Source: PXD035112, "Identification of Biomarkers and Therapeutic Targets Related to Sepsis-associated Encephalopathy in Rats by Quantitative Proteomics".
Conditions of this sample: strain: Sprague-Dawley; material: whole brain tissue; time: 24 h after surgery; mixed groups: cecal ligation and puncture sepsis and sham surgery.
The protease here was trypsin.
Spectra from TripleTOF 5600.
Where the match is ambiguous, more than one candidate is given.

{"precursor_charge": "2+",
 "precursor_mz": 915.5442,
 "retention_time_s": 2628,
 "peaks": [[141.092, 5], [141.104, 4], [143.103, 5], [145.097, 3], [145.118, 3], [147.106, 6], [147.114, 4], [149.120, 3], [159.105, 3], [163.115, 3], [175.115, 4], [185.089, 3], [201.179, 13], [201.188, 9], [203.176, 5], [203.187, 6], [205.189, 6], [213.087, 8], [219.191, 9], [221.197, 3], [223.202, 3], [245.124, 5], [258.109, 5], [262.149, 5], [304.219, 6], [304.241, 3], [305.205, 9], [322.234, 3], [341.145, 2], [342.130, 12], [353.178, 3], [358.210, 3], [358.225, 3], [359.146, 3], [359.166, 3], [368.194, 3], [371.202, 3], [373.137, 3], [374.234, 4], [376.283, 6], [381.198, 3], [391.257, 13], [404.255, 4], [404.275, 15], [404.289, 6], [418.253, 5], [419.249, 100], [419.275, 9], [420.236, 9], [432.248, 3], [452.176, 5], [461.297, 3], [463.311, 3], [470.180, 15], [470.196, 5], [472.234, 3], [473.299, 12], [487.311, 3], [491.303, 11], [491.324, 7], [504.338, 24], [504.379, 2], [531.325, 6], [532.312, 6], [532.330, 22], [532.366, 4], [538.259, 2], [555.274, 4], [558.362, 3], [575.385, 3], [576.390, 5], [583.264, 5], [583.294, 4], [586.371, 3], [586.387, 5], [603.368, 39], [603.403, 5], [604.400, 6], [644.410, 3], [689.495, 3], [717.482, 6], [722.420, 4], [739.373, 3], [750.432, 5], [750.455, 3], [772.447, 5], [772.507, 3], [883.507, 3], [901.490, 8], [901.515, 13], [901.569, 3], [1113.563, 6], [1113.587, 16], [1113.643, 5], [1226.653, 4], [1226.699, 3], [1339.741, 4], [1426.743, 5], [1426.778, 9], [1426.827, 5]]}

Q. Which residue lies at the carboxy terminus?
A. The residue is arginine (R).

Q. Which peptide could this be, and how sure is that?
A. [+304.2054]-VSLLPDEQIVGISR (0.99)

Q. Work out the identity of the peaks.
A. 262.15 y_2 +SR, 432.25 y_4 +GI, 531.33 y_5 +V, 644.41 y_6 +I, 901.52 y_8 +EQ, 1113.59 y_10 +PD, 1226.65 y_11 +L, 1339.74 y_12 +L, 1426.78 y_13 +S, 404.28 b_1 +[+304.2054]-V, 604.40 b_3 +SL, 717.48 b_4 +L, 245.12 y_2-NH3, 358.21 y_3-NH3, 883.51 y_8-H2O, 473.30 b_2-H2O, 586.39 b_3-H2O, 376.28 a_1, 463.31 a_2

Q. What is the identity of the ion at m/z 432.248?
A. It is y_4 at m/z 432.248: the last 4 residues (GISR), charge 1+.

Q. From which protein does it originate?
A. Synaptotagmin-12 (Syt12, P97610), residues 194 to 207.

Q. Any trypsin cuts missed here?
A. Missed cleavages: none.

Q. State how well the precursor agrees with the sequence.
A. m/z (calc) = 915.5355; error = +9.5 ppm.